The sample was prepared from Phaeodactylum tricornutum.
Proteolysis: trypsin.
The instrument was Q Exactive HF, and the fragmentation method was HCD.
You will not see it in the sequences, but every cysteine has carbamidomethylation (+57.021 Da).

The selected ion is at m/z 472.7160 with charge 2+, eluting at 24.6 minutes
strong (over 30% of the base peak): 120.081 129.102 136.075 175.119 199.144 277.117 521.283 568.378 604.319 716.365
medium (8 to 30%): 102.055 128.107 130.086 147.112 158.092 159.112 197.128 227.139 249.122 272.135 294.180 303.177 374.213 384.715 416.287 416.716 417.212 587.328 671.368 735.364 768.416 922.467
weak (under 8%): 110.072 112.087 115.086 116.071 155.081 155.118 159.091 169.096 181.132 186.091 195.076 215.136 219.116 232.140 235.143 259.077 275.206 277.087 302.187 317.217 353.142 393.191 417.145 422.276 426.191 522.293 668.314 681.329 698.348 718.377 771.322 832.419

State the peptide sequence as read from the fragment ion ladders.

The precursor ion (m/z 472.7160, charge 2+) has a neutral mass of 943.417 Da.

From the C-terminus, the y series, with water plus one proton (19.018) as its origin:
y1 175.119: +156.101 = R
y2 232.140: +57.021 = G
y3 303.177: +71.037 = A
y4 374.213: +71.036 = A
y5 521.283: +147.070 = F
y6 668.314: +147.031 = M(+15.99)
The whole peptide (MH+) lies 276.11 above the last y ion, matching a gap that may be E + F (this step gives no order)

These steps get as far as [276.11]M(ox)FAAGR, leaving the gaps open.

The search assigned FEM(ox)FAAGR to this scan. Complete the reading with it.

276.11 Da is FE, whose residues add up to 276.111.
Calculated mass 943.422 Da; observed 943.417 Da.

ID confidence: highly likely
Annotated peaks:
| m/z | ion |
|---|---|
| 102.055 | imm. E |
| 112.087 | imm. R-NH3 |
| 120.081 | imm. F |
| 158.092 | y1-NH3 |
| 175.119 | y1 |
| 232.140 | y2 |
| 249.122 | a2 |
| 277.117 | b2 |
| 303.177 | y3 |
| 374.213 | y4 |
| 521.283 | y5 |
| 604.319 | y6-CH4SO |
| 668.314 | y6 |